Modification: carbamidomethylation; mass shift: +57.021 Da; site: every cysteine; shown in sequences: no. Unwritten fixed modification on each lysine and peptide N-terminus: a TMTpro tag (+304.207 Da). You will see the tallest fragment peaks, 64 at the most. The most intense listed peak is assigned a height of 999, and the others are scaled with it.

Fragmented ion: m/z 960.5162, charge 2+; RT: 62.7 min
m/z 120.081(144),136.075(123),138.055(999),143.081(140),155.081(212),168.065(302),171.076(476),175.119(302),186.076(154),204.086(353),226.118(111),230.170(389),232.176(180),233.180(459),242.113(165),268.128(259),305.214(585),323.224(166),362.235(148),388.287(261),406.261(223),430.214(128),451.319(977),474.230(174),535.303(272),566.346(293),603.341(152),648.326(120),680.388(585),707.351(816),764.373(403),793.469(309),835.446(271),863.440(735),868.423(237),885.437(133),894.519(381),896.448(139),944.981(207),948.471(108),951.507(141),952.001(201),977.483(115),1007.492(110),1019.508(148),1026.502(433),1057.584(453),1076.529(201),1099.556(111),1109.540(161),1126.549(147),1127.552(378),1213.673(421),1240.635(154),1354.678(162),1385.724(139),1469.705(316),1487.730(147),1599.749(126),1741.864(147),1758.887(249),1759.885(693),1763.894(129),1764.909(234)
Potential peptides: {"TEGDGVYTLNDK": "almost certain, 99%"}
Modifications: only the fixed ones
Precursor mass error: +2.4 ppm
Matched intensity: 50%
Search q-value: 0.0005
Stretches of unproven order: G3-D4
Ions assigned:
* 451.319 = y1
* 566.346 = y2
* 680.388 = y3
* 793.469 = y4
* 894.519 = y5
* 1057.584 = y6
* 1213.673 = y8
* 1385.724 = y10
* 406.261 = b1
* 535.303 = b2
* 707.351 = b4
* 764.373 = b5
* 863.440 = b6
* 1026.502 = b7
* 1127.552 = b8
* 1240.635 = b9
* 1354.678 = b10
* 1469.705 = b11
* 1109.540 = b8-H2O
* 835.446 = a6
* 1099.556 = a8
* 951.507 = parent-H2O²⁺
* 952.001 = parent-NH3²⁺
* 136.075 = immonium Y
* 305.214 = intact tag

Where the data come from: Origin (species): Homo sapiens. Proteolysis was carried out with trypsin. Fragmentation was carried out by HCD, with Orbitrap Exploris 480 as the instrument.